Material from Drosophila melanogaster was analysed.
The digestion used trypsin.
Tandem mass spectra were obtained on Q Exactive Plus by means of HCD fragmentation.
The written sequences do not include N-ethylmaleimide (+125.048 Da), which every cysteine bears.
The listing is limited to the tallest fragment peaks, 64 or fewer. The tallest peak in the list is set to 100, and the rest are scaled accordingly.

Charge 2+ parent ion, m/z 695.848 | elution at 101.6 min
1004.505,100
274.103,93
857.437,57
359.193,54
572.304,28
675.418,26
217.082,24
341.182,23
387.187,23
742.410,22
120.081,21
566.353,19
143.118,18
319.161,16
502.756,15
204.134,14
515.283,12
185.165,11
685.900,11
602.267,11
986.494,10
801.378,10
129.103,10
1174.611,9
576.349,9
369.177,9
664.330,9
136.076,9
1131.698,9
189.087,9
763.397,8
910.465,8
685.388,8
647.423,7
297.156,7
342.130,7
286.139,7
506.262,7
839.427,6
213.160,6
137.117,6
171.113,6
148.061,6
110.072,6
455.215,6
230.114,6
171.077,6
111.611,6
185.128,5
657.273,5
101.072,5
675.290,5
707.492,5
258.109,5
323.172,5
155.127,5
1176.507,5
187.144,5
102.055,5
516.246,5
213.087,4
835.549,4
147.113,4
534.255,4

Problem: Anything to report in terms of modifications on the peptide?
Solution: Yes. Modification entry: deamidation on N6.

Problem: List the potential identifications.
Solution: TDGIFN[+0.9840]GLGPVDGK
Estimated confidence: confident

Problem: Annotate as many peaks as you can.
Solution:
120.081  F immonium
129.103  y1-H2O
143.118  int. GI-CO
147.113  y1
171.113  int. GI
189.087  a2
204.134  y2
217.082  b2
274.103  b3
286.139  int. DGI
319.161  y3
359.193  a4
369.177  b4-H2O
387.187  b4
502.756  y10^2
506.262  a5
515.283  y5
516.246  b5-H2O
534.255  b5
572.304  y6
685.388  y7
742.410  y8
801.378  b8-H2O
839.427  y9-H2O
857.437  y9
986.494  y10-H2O
1004.505  y10
1174.611  y12

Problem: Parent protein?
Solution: AT21416p (Past1, Q8T8W3), residues 455 to 468; it is shared, with other genes numbering 1.